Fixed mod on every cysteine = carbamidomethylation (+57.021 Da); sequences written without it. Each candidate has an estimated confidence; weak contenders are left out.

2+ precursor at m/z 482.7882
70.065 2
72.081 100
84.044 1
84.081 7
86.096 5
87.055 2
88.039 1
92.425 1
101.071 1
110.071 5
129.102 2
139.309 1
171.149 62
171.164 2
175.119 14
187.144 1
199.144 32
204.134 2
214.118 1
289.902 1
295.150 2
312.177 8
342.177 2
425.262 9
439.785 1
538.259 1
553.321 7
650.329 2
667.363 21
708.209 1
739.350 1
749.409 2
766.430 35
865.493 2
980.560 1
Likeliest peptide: VVVNQLHR
Probability correct: 99%
Modified residues: none
Calculated monoisotopic mass: 963.5614 Da
Precursor error: +0.5 ppm
Organism: Helicobacter pylori
Observed mass: 963.562 Da
Peak labels: 72.08 imm(V), 84.04 imm(Q-NH3), 86.10 imm(L/I), 87.06 imm(N), 101.07 imm(Q), 110.07 imm(H), 171.15 a2, 175.12 y1, 199.14 b2, 214.12 internal VN, 295.15 y2-NH3, 312.18 y2, 342.18 internal VNQ, 425.26 y3, 553.32 y4, 650.33 y5-NH3, 667.36 y5, 749.41 y6-NH3, 766.43 y6, 865.49 y7

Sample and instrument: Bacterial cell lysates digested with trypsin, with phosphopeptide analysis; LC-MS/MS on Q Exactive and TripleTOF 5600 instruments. Sample conditions: organism: Helicobacter pylori. Peptides were generated by digestion with trypsin.